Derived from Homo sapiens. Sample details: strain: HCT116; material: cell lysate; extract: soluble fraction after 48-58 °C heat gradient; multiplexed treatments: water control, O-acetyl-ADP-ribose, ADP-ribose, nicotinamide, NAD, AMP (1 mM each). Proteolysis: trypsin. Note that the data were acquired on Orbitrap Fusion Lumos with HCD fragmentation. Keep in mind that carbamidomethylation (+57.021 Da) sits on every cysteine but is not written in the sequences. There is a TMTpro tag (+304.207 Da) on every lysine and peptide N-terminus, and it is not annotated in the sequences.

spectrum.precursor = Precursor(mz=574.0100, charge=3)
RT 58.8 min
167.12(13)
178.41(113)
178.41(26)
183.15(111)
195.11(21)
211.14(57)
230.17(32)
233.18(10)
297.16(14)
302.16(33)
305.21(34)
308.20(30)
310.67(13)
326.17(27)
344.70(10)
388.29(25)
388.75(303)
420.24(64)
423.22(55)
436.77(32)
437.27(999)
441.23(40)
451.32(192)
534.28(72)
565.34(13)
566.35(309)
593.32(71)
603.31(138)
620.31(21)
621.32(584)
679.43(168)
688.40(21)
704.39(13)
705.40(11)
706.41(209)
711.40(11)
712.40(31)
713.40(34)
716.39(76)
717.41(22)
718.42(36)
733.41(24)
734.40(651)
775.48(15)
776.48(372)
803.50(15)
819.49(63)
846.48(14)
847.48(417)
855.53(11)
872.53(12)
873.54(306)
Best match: DNSILPPLDK, 0.99
Formula: C65[13C]14H132N14[15N]4O23 | Bond coverage: 9 of 9 | Stretches of unproven order: none
Identified fragments: 451.32 y1 | 566.35 y2 | 679.43 y3 | 776.48 y4 | 388.75 y4^2 | 873.54 y5 | 437.27 y5^2 | 420.24 b1 | 534.28 b2 | 621.32 b3 | 734.40 b4 | 847.48 b5 | 855.53 y5-18 | 603.31 b3-18 | 716.39 b4-18 | 593.32 a3 | 706.41 a4 | 819.49 a5 | 167.12 int(PP-28) | 183.15 int(LP-28) | 195.11 int(PP) | 211.14 int(LP) | 308.20 int(LPP) | 326.17 int(PLD) | 423.22 int(PPLD) | 305.21 tag ion